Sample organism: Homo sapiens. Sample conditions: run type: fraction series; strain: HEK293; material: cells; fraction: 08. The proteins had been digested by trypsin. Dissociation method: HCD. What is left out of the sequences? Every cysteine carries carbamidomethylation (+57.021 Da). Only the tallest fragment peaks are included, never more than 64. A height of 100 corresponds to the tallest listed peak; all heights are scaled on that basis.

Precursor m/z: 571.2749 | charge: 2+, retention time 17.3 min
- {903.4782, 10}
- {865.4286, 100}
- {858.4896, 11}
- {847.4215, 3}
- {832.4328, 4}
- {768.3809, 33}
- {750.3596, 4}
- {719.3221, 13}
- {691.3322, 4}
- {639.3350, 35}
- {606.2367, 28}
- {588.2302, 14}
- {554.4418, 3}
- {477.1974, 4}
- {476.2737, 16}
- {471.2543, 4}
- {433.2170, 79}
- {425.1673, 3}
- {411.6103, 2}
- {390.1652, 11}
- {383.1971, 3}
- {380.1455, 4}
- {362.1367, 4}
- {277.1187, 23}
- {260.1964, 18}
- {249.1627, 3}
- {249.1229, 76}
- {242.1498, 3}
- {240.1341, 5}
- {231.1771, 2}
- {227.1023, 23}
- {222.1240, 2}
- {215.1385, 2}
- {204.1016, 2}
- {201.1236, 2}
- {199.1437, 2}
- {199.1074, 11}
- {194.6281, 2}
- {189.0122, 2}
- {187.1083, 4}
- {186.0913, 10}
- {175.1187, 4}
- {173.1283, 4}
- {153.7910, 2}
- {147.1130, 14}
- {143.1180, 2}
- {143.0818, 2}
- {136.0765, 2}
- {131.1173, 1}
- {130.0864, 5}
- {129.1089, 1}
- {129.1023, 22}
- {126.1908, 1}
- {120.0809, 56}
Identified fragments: [(147.1130, "y(1) +K"), (260.1964, "y(2) +I"), (476.2737, "y(4) +SQ[Deamidated]"), (639.3350, "y(5) +Y"), (768.3809, "y(6) +E"), (865.4286, "y(7) +P"), (433.2170, "y(7)++"), (277.1187, "b(2) +FE"), (129.1023, "y(1)-H2O"), (130.0864, "y(1)-NH3"), (750.3596, "y(6)-H2O"), (847.4215, "y(7)-H2O"), (249.1229, "a(2)"), (199.1074, "int(EP-CO)"), (227.1023, "int(EP)"), (362.1367, "int(EYS-H2O)"), (380.1455, "int(EYS)"), (390.1652, "int(PEY)"), (477.1974, "int(PEYS)"), (606.2367, "int(PEYSQ[Deamidated])"), (719.3221, "int(PEYSQ[Deamidated]I)"), (120.0809, "imm F"), (136.0765, "imm Y")]
Rank 1: FEPEYSQ[Deamidated]IK
Estimated probability: 99%
Modified residues: deamidation on Q7 | Molecular formula: C53H76N10O18 | Mass error: +1.2 ppm | Share of listed intensity explained: 83% | Bonds covered: 6 of 8 | Source protein: La-related protein 1 (LARP1, Q6PKG0) | Location: 695-703 | Neutral mass: 1140.535 Da | Stretches of unproven order: F1-E2, S6-Q7